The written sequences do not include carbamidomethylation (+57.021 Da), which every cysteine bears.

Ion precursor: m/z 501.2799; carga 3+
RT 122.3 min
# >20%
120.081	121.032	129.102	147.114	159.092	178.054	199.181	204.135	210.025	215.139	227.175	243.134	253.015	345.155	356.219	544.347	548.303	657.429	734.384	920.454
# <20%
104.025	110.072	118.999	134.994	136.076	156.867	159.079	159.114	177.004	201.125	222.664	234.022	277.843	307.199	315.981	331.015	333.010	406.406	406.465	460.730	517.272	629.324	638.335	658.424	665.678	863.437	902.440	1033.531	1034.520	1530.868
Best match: LLELLGEWSEKGK (confident)
Mods: none | Monoisotopic mass: 1500.8188 Da | Precursor mass error: -0.6 ppm | Intensity explained: 42% | Backbone bonds with an ion: 9 of 12 | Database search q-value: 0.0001 | Observed mass: 1500.818 Da
Identified fragments: 129.102 = y_1-H2O | 147.114 = y_1 | 159.092 = immonium W | 199.181 = a_2 | 204.135 = y_2 | 227.175 = b_2 | 356.219 = b_3 | 460.730 = y_8^2 | 517.272 = y_9^2 | 548.303 = y_5 | 629.324 = y_11-H2O^2 | 638.335 = y_11^2 | 734.384 = y_6 | 863.437 = y_7 | 902.440 = y_8-H2O | 920.454 = y_8 | 1033.531 = y_9

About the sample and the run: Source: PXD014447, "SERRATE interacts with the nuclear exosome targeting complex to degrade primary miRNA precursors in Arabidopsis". The sample under study is from Arabidopsis thaliana. The sample was digested using trypsin. The instrument in this experiment was Q Exactive.